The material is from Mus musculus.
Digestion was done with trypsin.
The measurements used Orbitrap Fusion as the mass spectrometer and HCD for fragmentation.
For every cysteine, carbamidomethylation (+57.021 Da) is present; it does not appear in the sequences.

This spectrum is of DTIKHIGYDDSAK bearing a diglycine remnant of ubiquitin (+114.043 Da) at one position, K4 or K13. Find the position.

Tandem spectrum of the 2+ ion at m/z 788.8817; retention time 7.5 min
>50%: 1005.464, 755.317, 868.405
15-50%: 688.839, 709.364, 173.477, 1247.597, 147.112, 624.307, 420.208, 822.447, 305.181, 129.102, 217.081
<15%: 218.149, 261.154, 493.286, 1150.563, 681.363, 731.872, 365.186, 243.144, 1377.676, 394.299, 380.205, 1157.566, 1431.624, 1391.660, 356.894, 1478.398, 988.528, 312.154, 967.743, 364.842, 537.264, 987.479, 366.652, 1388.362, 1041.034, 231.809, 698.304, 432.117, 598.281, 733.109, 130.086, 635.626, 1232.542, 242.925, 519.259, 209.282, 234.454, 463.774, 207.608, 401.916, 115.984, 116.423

y7 at 755.317, y8 at 868.405 and y9 at 1005.464 will fit K4 but will not fit K13. Position of the modification: K4. Written out: DTIK[+114.0429]HIGYDDSAK.

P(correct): 99%
Peak assignments: y1 +K 147.112, y2 +A 218.149, y3 +S 305.181, y4 +D 420.208, y6 +YD 698.304, y7 +G 755.317, y8 +I 868.405, y9 +H 1005.464, y10 +K[+114.0429] 1247.597, y10²⁺ 624.307, b2 +DT 217.081, b5 +IK[+114.0429]H 709.364, b6 +I 822.447, b9 +GYD 1157.566, y1-H2O 129.102, y1-NH3 130.086, b3-H2O 312.154, a5 681.363, int. K[+114.0429]H 380.205, int. IK[+114.0429]H 493.286